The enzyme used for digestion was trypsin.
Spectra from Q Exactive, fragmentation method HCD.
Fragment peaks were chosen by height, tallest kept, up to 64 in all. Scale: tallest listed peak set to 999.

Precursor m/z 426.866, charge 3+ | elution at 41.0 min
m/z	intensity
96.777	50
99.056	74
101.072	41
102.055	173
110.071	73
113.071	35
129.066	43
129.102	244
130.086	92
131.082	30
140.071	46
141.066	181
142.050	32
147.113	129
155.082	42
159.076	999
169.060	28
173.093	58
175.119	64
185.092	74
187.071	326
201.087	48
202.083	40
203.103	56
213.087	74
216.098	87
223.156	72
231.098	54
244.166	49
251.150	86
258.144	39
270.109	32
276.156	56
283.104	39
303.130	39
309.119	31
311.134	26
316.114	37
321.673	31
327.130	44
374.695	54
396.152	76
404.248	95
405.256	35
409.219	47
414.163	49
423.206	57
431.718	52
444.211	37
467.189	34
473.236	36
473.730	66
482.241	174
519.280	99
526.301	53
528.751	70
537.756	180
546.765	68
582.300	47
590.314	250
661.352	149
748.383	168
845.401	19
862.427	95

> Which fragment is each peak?
159.076 -> a2+; 187.071 -> b2+; 590.314 -> y5+; 129.102 -> y1-H2O+; 537.756 -> y10-H2O++; 482.241 -> y9++; 102.055 -> imm. E; 748.383 -> y7+; 147.113 -> y1+; 519.280 -> y4+; 862.427 -> y8+; 404.248 -> y3+; 130.086 -> y1-NH3+; 216.098 -> internal TN; 213.087 -> internal ET-H2O; 546.765 -> y10++; 473.730 -> y9-NH3++; 173.093 -> internal AE-CO; 423.206 -> y8-NH3++; 203.103 -> internal ET-CO; 276.156 -> y2+; 231.098 -> internal ET; 374.695 -> y7++; 431.718 -> y8++; 201.087 -> internal AE; 258.144 -> y2-H2O+; 316.114 -> b3+; 444.211 -> internal ADKE; 473.236 -> y9-H2O++; 405.256 -> y3+ M+1; 169.060 -> b2-H2O+; 845.401 -> y8-NH3+

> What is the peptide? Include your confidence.
1. DAETNASADKEK (0.98)

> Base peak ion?
The peak at m/z 159.076 is assigned to a2+, which represents the first 2 residues (DA), charge 1+, minus CO.

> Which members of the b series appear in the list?
b2 and b3.